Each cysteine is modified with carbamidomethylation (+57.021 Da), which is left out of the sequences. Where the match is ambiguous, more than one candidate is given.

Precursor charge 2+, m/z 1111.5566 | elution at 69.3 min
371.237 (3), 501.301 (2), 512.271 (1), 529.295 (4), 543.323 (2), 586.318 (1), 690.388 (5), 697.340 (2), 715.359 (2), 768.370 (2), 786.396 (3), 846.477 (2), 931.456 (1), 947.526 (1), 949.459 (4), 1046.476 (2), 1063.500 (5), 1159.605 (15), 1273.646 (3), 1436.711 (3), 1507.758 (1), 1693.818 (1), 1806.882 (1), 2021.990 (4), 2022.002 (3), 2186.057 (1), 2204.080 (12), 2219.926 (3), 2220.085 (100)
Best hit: VTTNIGEAYNPDTGVFTAPVR, probability 99%
Mods: none
Molecular formula: C98H152N26O33
Precursor error: -1.3 ppm
Explained intensity: 35%
Cleavages seen: 13 of 20
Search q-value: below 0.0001
Protein: C1q domain-containing protein (GSONMT00038951001, A0A060WRX4)
Measured neutral mass: 2221.099 Da
Stretches of unproven order: V1-T2, T3-N4, P11-D12, G14-V15, T17-A18, P19-R21
Peak assignments:
371.237 3 y3
501.301 2 a5
512.271 1 b5-NH3
529.295 4 b5
543.323 2 y5
586.318 1 b6
690.388 5 y6
697.340 2 n/a
715.359 2 b7
768.370 2 n/a
786.396 3 b8
846.477 2 y8
931.456 1 b9-H2O
947.526 1 y9
949.459 4 b9
1046.476 2 b10-NH3
1063.500 5 b10
1159.605 15 y11
1273.646 3 y12
1436.711 3 y13
1507.758 1 y14
1693.818 1 y16
1806.882 1 y17
2021.990 4 y19
2022.002 3 n/a
2186.057 1 n/a
2204.080 12 n/a
2219.926 3 n/a
2220.085 100 n/a

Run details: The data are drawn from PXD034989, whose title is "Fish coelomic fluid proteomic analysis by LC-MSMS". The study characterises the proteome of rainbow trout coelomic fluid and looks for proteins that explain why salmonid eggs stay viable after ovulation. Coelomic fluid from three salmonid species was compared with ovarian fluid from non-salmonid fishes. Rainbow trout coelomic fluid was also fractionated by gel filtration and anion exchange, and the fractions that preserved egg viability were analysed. Digestion of the proteins employed trypsin. Acquisition instrument: timsTOF Pro.